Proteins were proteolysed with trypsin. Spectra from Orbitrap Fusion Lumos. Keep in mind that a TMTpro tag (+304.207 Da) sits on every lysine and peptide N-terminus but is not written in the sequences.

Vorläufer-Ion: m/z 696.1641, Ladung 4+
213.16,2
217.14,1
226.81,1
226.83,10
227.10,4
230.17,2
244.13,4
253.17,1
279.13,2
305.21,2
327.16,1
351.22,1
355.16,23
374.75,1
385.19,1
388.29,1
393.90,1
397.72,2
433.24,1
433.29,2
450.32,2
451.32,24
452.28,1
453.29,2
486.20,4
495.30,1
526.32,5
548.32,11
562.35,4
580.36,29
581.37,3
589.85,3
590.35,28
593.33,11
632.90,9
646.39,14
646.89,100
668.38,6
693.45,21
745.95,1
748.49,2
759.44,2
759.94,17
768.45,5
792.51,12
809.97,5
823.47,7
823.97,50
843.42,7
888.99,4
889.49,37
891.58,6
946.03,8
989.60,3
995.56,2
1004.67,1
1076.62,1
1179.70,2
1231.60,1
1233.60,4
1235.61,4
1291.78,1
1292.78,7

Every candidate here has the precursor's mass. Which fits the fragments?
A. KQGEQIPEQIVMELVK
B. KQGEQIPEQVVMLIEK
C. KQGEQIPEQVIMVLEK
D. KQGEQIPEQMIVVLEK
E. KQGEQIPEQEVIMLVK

Candidate D: KQGEQIPEQMIVVLEK.

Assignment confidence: confident
Annotation:
int. IV: 213.16
int. PE: 227.10
tag ion: 305.21
int. PEQ: 355.16
b2^2: 433.29
y1: 451.32
b3-NH3^2: 453.29
int. PEQM: 486.20
b4^2: 526.32
y2-H2O: 562.35
y2: 580.36
b5^2: 590.35
b6^2: 646.89
y3: 693.45
b8^2: 759.94
y4: 792.51
b9^2: 823.97
b10^2: 889.49
y5: 891.58
b11^2: 946.03
b12^2: 995.56
y6: 1004.67
b5: 1179.70
b6: 1292.78